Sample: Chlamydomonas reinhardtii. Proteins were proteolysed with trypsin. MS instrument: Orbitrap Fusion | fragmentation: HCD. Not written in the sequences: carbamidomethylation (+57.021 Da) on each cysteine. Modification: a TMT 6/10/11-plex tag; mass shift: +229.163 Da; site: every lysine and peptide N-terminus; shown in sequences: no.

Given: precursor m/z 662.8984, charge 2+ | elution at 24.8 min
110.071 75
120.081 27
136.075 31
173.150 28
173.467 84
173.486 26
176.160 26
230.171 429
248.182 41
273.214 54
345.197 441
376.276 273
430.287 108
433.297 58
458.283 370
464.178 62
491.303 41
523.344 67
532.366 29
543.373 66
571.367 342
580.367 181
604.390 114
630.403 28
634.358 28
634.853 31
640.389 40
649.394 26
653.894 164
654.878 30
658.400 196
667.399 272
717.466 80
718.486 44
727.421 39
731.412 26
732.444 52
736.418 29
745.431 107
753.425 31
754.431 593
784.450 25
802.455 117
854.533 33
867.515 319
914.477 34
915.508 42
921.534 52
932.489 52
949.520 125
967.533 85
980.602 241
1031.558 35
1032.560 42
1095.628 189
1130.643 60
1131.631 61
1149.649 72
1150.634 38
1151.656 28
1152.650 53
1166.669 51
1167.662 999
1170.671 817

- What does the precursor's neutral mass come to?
  1323.782 Da; that is (m/z − 1.00728) times 2.

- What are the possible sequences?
  DLLSSGFK
Posterior probability: 99%

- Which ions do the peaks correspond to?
  120.08 imm(F)
230.17 whole tag
345.20 b(1)
376.28 y(1)
430.29 a(2)
458.28 b(2)
523.34 y(2)
543.37 a(3)
571.37 b(3)
580.37 y(3)
630.40 a(4)
640.39 b(4)-H2O
649.39 y(4)-H2O
653.89 precursor-H2O++
658.40 b(4)
667.40 y(4)
727.42 b(5)-H2O
736.42 y(5)-H2O
745.43 b(5)
754.43 y(5)
802.46 b(6)
867.52 y(6)
949.52 b(7)
980.60 y(7)

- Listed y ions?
  y1, y2, y3, y4, y5, y6 and y7.

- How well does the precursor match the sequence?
  Calculation gives m/z 662.8975, hence an error of +1.4 ppm.

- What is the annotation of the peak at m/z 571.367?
  m/z 571.367: b(3), the first 3 residues (DLL), charge 1+.

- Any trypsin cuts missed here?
  It has none.